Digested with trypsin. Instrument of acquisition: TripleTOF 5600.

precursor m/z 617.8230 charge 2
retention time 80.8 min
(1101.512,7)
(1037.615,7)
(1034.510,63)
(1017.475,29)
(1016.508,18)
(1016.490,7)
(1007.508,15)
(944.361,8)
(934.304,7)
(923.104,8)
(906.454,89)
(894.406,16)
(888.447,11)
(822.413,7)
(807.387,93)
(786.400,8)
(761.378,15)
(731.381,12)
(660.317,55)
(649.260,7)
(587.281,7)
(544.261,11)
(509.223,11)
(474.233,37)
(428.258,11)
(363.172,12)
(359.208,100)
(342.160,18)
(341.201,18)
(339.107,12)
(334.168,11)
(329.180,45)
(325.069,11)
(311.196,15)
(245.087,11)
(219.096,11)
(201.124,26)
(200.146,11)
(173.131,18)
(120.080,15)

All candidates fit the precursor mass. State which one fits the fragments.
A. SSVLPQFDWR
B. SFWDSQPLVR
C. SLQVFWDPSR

The answer is C, SLQVFWDPSR.

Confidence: high, 99%
Ions assigned: y_3 = 359.21, y_4 = 474.23, y_5 = 660.32, y_6 = 807.39, y_7 = 906.45, y_8 = 1034.51, b_2 = 201.12, b_3 = 329.18, b_4 = 428.26, y_3-H2O = 341.20, y_7-H2O = 888.45, y_8-H2O = 1016.49, y_8-NH3 = 1017.48, a_2 = 173.13, immonium F = 120.08